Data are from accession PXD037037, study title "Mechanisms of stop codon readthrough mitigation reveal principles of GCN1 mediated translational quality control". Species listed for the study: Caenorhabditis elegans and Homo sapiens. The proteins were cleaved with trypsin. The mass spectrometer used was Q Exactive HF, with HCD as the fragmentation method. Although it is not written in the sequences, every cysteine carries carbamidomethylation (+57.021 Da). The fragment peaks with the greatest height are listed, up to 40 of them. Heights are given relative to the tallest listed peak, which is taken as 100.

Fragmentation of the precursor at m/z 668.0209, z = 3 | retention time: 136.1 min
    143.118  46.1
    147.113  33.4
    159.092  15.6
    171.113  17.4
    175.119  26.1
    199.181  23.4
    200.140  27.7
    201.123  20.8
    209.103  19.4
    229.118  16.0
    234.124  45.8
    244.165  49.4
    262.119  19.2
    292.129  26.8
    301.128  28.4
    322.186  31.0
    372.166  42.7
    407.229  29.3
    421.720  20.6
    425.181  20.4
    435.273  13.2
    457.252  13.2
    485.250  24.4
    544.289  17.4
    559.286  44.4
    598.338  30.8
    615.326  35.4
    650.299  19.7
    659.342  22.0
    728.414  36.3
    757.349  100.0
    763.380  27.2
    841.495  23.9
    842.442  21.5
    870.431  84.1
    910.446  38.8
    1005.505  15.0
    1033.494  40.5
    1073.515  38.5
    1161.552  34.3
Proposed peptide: GLDERGEIYQLLAHYPK
Posterior probability: 99%
Mods: none | Monoisotopic mass: 2001.0320 Da | Precursor error: +4.4 ppm | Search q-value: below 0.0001 | Source protein: Transcription initiation factor TFIID subunit 5 (CELE_K09E9.3, A0A5E4LZ74) | Order not fixed by the main ion series: G1-L2, D3-E7
Explained peaks: 757.349 -> b7, 870.431 -> b8, 244.165 -> y2, 143.118 -> a2, 372.166 -> int(AHY), 1033.494 -> b9, 728.414 -> y6, 615.326 -> y5, 1161.552 -> b10, 147.113 -> y1, 322.186 -> int(LAH), 407.229 -> y3, 301.128 -> int(HY), 292.129 -> int(YQ), 485.250 -> int(LAHY), 841.495 -> y7, 842.442 -> a8, 201.123 -> int(LD-CO), 209.103 -> int(AH), 171.113 -> b2, 544.289 -> y4, 229.118 -> int(LD), 1005.505 -> a9, 435.273 -> int(LLAH)